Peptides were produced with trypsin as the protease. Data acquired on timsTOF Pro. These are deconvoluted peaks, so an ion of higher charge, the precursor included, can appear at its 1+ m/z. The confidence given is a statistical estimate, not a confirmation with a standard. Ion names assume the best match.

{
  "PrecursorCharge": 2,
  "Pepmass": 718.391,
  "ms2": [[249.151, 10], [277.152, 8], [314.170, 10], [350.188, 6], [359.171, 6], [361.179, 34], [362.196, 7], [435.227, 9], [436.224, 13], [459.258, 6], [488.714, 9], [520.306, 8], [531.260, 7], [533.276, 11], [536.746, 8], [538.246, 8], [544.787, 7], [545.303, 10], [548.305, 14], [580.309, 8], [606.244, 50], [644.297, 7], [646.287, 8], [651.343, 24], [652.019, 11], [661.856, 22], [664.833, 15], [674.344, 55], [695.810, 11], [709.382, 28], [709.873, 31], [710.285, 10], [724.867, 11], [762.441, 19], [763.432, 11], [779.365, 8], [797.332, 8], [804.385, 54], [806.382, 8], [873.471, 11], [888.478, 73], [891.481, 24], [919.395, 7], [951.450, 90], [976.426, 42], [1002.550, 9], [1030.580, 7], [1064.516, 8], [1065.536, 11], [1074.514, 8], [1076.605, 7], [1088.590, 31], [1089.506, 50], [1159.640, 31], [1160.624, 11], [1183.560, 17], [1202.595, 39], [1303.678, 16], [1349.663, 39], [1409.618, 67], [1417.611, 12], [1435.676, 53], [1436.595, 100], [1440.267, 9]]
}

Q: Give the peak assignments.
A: y3 = 361.179; y5 = 545.303; y6 = 674.344; y7 = 888.478; y9 = 1088.590; y10 = 1159.640; y10^2 = 580.309; y11^2 = 661.856; b2 = 277.152; b4 = 435.227; b5 = 548.305; b6 = 762.441; b7 = 891.481; y7-17^2 = 436.224; b7-18 = 873.471; parent-18^2 = 709.382; parent-17^2 = 709.873; int ELA = 314.170

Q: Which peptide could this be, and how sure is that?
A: LYASLK[hydroxyisobutyryl]ELAGER (confidence 90%)

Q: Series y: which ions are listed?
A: y3, y5, y6, y7, y9, y10 and y11.

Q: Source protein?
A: Spectrin beta chain (Sptbn2, Q68FG2), residues 1675 to 1686.

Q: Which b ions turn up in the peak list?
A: b2, b4, b5, b6 and b7.

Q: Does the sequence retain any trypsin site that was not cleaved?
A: No site was missed.